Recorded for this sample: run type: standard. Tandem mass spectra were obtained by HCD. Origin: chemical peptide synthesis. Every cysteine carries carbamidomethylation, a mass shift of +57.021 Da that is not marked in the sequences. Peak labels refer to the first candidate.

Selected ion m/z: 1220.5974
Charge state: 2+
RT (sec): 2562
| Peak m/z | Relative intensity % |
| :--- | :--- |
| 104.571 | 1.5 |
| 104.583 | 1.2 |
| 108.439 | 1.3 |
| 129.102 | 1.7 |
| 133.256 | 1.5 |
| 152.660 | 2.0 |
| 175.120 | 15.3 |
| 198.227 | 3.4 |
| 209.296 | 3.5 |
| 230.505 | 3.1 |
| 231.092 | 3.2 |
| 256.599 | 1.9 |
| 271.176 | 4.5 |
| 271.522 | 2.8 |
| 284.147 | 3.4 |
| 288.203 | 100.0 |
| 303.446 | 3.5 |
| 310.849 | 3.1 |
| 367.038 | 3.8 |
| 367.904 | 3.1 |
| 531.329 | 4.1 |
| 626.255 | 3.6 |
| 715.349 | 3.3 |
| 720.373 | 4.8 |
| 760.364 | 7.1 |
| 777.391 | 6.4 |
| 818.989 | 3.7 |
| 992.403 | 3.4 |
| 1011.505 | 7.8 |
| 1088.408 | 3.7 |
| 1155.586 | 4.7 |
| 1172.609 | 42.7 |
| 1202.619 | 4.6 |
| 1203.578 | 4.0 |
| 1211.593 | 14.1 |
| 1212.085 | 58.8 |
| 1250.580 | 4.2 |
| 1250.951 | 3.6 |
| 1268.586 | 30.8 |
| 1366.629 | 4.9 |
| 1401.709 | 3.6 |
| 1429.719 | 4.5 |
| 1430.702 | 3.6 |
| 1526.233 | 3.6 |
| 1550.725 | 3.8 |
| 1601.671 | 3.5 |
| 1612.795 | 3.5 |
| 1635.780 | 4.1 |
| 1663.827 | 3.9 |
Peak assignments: y1+ = 175.120 | y2+ = 288.203 | y6+ = 720.373 | y7+ = 777.391 | y9+ = 1011.505 | y11+ = 1268.586 | y14+ = 1601.671 | b11+ = 1172.609 | b13+ = 1429.719 | b13++ = 715.349 | b15+ = 1663.827 | y2-NH3+ = 271.176 | y7-NH3+ = 760.364 | y11-H2O+ = 1250.580 | b11-NH3+ = 1155.586 | precursor-H2O++ = 1211.593 | precursor-NH3++ = 1212.085
Top hit: RLGQALLSSMDQEYAGPGYDIR
Confidence: 90%
Modifications: none
Formula: C105H166N30O35S
Calculated monoisotopic mass: 2439.1853 Da
Error: -2.1 ppm
Bonds covered: 7 of 21
Residues the ladder does not order: R1-S8, S9-D11, Q12-E13, Y14-A15, P17-D20